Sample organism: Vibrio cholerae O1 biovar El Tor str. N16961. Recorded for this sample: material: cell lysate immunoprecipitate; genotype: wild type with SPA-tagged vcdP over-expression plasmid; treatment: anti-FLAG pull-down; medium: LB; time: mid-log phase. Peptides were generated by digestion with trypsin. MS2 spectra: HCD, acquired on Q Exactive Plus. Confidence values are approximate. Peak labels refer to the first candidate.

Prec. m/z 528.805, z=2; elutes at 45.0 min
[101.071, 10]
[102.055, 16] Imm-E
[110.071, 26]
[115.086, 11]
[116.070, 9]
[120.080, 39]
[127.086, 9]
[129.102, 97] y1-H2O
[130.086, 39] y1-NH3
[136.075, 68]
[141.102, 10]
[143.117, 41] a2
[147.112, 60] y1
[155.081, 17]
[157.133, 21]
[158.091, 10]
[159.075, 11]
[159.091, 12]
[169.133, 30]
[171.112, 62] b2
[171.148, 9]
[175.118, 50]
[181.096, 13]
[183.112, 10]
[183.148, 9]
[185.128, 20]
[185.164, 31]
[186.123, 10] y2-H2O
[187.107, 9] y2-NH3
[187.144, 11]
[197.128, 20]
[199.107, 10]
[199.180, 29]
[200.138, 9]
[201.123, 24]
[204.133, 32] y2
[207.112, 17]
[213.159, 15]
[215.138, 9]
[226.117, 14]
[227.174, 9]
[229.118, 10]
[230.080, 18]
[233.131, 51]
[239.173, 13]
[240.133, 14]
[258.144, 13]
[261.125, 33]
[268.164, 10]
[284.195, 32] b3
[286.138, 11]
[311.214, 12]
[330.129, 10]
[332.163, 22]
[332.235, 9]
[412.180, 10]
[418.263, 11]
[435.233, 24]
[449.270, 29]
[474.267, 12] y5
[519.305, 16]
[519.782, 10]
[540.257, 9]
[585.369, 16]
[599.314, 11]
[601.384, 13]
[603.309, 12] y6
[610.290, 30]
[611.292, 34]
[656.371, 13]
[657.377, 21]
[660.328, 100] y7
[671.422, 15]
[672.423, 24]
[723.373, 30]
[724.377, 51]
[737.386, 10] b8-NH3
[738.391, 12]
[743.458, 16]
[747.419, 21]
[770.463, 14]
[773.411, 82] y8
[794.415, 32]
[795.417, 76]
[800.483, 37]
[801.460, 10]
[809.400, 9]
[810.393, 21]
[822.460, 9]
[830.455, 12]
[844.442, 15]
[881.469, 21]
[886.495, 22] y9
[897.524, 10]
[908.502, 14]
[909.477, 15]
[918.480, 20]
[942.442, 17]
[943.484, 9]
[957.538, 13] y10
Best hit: VAIIGENGVGK
ID confidence: near certain
Other candidates: nothing close
PTMs: none; Elemental formula: C46H81N13O15; Calculated monoisotopic mass: 1055.5975 Da; Intensity explained: 29%; Bond coverage: 8 of 10; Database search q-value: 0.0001; From protein: Probable ATP-binding protein YbiT (VC_1520, Q9KRW4); Location: 347-357; Observed mass: 1055.595 Da